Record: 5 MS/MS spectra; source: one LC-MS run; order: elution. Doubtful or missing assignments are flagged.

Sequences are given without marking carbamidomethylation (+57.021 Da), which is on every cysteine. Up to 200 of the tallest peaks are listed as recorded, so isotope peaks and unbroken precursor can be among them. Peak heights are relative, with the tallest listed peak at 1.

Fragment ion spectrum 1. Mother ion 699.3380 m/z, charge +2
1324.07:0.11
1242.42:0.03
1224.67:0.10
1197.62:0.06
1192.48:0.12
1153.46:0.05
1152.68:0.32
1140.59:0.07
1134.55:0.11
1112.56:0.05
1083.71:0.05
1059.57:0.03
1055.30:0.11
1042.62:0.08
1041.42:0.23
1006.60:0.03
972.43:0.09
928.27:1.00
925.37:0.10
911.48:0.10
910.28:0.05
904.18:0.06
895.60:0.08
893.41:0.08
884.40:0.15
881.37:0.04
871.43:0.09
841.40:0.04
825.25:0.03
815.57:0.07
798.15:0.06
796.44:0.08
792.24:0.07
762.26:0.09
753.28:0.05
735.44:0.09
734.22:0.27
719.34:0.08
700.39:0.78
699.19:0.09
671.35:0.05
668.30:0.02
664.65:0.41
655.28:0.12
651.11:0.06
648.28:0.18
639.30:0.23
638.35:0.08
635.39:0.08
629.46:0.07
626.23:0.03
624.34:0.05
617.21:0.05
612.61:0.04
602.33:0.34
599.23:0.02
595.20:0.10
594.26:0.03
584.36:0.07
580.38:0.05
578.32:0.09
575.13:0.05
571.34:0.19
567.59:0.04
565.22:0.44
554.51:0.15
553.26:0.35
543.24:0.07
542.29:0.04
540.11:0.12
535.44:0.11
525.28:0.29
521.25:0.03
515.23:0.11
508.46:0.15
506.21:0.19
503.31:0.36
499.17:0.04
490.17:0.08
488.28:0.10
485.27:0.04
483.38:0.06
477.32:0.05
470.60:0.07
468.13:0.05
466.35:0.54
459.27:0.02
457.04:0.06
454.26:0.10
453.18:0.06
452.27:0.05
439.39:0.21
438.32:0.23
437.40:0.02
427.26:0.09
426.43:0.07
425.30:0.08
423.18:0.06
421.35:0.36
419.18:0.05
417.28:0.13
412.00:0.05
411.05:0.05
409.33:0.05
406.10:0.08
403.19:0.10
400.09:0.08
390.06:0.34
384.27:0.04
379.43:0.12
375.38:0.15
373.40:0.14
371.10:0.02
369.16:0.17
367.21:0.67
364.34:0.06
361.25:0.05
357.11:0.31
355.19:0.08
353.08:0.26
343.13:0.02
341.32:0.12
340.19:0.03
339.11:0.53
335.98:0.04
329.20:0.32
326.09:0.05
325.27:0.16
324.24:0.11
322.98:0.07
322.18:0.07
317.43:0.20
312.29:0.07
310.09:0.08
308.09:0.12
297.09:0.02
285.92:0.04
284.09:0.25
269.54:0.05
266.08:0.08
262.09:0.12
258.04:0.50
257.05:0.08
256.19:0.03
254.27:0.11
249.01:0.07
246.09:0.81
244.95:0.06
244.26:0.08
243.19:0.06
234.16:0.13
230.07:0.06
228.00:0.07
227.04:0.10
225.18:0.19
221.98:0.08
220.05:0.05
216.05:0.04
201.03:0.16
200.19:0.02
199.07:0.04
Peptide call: AGEVIGHCVNDAR - 90%
Elemental formula: C56H92N20O20S | Order not shown by the fragments: A1-E3, C8-N10, A12-R13
Assignments: 928.27 [y(8)+]; 246.09 [y(2)+]; 339.11 [b(4)-H2O+]; 258.04 [b(3)+]; 357.11 [b(4)+]; 734.22 [y(6)+]; 1041.42 [y(9)+]; 871.43 [y(7)+]; 1042.62 [y(9)+ M+1]; 1140.59 [y(10)+]; 230.07 [a(3)+]; 452.27 [b(5)-H2O+]; 361.25 [y(3)+]; 343.13 [y(3)-H2O+]

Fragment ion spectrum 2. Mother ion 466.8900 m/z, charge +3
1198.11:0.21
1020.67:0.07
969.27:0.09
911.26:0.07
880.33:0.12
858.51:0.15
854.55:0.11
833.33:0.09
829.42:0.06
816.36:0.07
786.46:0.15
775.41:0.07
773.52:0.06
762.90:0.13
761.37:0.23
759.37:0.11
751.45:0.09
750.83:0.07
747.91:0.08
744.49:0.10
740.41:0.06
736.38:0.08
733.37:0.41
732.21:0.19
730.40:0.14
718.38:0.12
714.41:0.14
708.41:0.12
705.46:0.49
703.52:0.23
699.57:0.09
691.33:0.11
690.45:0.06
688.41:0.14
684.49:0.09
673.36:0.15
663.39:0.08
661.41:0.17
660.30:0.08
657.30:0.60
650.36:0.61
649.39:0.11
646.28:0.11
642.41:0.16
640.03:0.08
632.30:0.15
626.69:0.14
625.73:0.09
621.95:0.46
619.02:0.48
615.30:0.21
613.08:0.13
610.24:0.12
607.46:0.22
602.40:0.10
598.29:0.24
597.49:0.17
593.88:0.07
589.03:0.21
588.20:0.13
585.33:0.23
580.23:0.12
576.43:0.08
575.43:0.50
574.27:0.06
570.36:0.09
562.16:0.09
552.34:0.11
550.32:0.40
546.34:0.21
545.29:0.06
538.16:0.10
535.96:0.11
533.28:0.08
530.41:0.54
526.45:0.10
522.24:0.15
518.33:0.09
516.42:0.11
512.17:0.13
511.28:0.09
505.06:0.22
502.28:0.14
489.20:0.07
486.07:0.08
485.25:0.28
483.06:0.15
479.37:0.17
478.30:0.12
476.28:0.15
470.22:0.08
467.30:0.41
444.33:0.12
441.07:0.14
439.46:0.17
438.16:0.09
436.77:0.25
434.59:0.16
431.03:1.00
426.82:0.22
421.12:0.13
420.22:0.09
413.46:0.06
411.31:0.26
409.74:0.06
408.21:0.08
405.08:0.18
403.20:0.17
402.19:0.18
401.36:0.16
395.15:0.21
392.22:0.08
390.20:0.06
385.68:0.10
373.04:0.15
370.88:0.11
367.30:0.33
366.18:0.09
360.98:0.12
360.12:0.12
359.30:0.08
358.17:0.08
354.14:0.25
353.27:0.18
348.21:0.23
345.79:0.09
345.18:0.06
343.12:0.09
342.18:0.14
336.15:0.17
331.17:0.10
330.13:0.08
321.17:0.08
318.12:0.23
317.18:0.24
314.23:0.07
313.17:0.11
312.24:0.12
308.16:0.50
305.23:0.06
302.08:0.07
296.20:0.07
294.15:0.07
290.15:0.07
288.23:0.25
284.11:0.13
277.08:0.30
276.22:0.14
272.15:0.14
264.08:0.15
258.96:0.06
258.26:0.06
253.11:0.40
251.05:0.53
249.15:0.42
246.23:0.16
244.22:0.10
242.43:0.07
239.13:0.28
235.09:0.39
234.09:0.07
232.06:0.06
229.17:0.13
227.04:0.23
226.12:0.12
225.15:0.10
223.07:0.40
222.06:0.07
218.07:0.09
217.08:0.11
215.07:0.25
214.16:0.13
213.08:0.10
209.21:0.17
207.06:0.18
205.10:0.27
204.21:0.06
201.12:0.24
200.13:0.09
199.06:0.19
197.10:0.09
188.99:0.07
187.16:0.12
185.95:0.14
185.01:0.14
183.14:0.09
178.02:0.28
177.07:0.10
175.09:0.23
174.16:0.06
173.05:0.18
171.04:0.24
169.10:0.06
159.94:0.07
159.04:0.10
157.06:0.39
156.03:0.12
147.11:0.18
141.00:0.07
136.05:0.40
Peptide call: VGCIAHYSYNSK - 65% or another sequence or form - 35%
Assignments: 650.36 [y(11)++]; 621.95 [y(10)++]; 136.05 [immonium Y]; 157.06 [b(2)+]; 485.25 [y(8)++]; 317.18 [b(3)+]; 598.29 [y(5)+]; 761.37 [y(6)+]; 348.21 [y(3)+]; 147.11 [y(1)+]; 401.36 [b(7)++]; 526.45 [b(9)++]; 511.28 [y(4)+]; 234.09 [y(2)+]

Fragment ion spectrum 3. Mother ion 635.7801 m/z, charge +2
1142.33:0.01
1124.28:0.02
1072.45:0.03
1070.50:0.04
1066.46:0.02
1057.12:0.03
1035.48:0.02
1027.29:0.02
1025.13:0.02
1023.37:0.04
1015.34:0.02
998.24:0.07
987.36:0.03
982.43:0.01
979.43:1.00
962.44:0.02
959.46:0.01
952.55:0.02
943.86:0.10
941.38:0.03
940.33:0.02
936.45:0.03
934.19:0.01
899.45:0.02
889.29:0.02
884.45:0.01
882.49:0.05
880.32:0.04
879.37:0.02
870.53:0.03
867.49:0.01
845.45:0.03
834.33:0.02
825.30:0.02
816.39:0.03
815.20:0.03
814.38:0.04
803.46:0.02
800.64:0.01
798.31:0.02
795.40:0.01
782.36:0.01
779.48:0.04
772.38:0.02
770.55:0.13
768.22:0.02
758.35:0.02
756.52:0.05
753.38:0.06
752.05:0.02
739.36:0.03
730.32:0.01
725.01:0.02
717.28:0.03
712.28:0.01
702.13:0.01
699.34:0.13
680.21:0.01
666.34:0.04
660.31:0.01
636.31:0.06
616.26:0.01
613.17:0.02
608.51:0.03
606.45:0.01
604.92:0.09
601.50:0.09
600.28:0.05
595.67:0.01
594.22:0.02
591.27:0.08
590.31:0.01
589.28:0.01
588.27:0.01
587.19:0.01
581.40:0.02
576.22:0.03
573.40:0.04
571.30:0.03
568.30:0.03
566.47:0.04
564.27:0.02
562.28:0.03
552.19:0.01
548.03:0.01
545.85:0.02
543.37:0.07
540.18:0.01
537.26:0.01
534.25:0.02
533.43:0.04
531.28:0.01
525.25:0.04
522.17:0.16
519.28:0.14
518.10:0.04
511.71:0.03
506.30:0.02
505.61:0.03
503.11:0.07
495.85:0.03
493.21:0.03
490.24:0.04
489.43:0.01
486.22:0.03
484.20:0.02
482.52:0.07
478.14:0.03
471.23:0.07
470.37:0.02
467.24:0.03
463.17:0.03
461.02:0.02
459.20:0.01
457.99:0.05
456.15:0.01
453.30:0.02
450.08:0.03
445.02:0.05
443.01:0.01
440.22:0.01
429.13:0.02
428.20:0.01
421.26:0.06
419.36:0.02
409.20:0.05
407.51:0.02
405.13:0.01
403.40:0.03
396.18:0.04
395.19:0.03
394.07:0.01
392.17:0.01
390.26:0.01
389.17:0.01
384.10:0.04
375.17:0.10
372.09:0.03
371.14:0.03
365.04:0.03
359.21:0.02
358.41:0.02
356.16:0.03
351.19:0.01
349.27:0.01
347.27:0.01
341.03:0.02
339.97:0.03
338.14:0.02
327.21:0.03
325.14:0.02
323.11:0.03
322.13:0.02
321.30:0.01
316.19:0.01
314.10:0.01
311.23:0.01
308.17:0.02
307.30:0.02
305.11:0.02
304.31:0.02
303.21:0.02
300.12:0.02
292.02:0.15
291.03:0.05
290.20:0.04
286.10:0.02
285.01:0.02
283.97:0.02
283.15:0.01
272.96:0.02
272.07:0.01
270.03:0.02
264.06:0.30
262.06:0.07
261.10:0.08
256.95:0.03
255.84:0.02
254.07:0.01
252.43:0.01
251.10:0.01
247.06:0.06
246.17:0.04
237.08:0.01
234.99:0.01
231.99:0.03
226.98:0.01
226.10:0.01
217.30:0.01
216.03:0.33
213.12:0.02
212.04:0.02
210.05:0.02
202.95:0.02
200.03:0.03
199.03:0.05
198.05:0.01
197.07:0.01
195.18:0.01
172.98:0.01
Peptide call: CMPESPYGTTK - 75% or another sequence or form - 25%
Assignments: 979.43 [y(9)+]; 264.06 [a(2)+]; 292.02 [b(2)+]; 604.92 [b(5)+]; 753.38 [y(7)+]; 666.34 [y(6)+]; 1023.37 [b(9)+]; 518.10 [b(4)+]; 371.14 [b(3)-H2O+]

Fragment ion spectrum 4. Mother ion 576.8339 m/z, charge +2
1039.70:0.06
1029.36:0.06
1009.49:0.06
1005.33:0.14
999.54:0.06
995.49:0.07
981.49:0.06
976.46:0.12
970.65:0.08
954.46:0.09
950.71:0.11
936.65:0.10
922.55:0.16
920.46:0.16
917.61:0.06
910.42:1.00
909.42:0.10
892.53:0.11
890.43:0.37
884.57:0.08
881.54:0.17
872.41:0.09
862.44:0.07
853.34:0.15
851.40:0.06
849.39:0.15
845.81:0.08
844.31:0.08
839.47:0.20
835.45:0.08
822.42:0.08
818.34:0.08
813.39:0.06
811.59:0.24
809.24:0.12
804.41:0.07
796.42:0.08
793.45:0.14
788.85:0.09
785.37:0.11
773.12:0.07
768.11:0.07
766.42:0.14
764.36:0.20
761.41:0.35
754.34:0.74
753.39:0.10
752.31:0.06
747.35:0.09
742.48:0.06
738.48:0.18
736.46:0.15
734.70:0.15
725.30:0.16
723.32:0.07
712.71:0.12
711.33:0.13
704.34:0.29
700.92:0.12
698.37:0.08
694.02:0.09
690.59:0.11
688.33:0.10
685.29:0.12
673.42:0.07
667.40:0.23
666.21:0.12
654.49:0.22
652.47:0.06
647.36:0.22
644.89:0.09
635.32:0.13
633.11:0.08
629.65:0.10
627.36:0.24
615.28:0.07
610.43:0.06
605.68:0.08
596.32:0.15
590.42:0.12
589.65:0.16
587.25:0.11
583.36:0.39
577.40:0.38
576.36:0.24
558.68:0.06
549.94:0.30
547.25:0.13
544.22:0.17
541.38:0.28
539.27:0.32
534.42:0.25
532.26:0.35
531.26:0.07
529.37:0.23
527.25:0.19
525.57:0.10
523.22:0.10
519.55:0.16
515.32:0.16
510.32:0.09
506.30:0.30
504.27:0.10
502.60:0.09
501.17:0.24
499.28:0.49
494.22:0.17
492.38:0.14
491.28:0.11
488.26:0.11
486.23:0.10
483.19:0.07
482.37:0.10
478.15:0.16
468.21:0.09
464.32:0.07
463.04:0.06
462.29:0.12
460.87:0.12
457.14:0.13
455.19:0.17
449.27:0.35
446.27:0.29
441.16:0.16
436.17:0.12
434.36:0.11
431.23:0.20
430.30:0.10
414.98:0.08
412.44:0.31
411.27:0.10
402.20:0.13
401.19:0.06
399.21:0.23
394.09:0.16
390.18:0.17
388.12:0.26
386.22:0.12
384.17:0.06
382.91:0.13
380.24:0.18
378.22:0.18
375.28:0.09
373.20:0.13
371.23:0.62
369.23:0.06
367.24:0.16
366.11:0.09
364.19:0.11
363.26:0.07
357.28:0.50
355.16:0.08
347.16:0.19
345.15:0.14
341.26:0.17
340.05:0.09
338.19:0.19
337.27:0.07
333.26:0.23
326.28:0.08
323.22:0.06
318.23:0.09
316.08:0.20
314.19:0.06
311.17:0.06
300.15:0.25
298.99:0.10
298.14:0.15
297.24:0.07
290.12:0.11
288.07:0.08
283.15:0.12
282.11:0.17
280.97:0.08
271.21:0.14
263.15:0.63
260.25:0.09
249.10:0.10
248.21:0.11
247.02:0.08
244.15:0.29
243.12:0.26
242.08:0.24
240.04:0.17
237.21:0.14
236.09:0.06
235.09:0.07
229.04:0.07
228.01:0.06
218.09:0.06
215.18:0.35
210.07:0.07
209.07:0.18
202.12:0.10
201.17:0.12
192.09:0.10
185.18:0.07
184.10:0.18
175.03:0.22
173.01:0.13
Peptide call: VYHVAPLPTR - 70% or another sequence or form - 30%
Assignments: 263.15 [b(2)+]; 499.28 [b(4)+]; 583.36 [y(5)+]; 890.43 [y(8)+]; 667.40 [b(6)+]; 175.03 [y(1)+]; 654.49 [y(6)+]; 373.20 [y(3)+]; 753.39 [y(7)+]; 486.23 [y(4)+]; 355.16 [y(3)-H2O+]; 235.09 [a(2)+]

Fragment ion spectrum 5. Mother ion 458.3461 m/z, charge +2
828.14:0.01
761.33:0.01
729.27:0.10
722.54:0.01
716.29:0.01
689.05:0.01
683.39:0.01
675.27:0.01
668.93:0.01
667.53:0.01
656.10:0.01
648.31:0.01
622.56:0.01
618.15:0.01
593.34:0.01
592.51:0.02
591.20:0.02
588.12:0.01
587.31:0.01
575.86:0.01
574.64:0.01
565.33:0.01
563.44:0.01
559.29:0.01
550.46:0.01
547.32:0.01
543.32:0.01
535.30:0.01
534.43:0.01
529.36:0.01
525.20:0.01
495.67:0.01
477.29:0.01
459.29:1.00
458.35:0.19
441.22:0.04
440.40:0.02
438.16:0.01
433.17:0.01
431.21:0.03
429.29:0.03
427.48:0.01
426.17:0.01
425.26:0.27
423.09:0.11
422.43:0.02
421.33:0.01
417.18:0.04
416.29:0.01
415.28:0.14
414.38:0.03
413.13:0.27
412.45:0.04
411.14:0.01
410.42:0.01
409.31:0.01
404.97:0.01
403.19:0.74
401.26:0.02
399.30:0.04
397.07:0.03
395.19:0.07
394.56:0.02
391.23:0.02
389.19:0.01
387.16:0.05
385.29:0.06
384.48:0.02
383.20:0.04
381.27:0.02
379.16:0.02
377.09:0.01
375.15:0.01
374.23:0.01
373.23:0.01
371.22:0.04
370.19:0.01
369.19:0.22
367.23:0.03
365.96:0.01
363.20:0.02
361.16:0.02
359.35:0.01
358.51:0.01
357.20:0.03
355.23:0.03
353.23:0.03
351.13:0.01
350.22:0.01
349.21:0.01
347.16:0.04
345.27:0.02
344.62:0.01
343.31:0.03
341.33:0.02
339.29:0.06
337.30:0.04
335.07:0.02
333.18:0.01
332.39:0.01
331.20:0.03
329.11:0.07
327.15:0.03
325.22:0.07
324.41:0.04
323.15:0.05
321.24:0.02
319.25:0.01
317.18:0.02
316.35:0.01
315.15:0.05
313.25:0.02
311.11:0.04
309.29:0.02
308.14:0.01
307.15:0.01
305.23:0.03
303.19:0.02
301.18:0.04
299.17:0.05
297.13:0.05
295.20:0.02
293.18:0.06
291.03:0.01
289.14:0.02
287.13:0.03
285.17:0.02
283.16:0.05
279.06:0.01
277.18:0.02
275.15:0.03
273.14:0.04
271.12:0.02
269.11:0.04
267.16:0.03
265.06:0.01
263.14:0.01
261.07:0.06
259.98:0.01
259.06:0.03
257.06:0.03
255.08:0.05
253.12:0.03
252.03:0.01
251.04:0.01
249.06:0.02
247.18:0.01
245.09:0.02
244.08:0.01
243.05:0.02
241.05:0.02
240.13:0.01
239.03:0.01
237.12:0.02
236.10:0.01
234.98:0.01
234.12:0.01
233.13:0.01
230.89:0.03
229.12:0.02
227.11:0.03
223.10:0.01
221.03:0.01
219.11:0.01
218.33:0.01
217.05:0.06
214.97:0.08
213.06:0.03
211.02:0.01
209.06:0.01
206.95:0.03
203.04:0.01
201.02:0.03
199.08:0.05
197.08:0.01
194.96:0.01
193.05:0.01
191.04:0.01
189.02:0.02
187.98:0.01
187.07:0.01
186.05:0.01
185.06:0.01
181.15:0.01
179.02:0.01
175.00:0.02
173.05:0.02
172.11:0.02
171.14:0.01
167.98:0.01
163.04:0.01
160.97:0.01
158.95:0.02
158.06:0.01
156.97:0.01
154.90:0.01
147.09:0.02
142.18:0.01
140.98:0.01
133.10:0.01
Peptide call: no peptide assigned

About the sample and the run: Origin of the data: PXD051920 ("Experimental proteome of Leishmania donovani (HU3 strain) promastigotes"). Organism of origin: Leishmania donovani. Experimental condition: strain: HU3; material: promastigote cells; time: mid-logarithmic growth phase; medium: RPMI with 10% fetal bovine serum and hemin. Digested with trypsin. Run on LTQ Orbitrap Velos. Fragment tolerance: 0.5 m/z.